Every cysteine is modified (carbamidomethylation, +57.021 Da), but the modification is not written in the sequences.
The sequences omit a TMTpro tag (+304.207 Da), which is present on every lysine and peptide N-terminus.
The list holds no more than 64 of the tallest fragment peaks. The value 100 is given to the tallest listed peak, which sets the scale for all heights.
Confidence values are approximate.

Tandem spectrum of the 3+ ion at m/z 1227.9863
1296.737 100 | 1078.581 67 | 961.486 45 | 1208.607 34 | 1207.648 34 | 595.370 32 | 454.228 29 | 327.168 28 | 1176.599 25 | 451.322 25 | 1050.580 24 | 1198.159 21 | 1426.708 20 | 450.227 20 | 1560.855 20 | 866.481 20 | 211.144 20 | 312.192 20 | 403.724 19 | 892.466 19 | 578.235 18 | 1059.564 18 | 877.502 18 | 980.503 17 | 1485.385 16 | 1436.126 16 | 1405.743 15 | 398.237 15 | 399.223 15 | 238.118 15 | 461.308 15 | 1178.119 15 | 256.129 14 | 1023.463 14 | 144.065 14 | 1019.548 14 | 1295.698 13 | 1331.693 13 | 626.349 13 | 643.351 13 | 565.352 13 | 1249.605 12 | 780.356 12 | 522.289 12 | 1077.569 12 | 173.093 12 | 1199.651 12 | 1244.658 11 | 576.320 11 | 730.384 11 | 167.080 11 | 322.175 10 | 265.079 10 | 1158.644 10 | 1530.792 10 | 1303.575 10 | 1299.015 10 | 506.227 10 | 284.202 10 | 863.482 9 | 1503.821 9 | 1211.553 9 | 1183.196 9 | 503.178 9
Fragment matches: [(451.322, "y1 +K"), (595.370, "y3 +GS"), (1199.651, "y9"), (1296.737, "y10 +P"), (1059.564, "y29+++"), (892.466, "b6"), (1078.581, "b8 +SV"), (1503.821, "b13"), (961.486, "b7-H2O"), (1244.658, "b10-H2O"), (1050.580, "a8"), (238.118, "internal PSA-H2O"), (256.129, "internal PSA"), (312.192, "internal TPL"), (327.168, "internal PSAA"), (454.228, "internal PLNE")]
Hits:
1. SNTPTSSVPSAAVTPLNESLQPLGDYGVGSK - 60%
Precursor neutral mass: 3680.937 Da

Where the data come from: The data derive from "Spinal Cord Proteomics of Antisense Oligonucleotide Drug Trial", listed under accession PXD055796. Source species: Homo sapiens. The sample: run type: fraction series; material: spinal cord tissue; extract: high-pH reversed-phase peptide fraction; fraction: 87. Cleaved with trypsin. Data were collected with HCD fragmentation on Orbitrap Astral.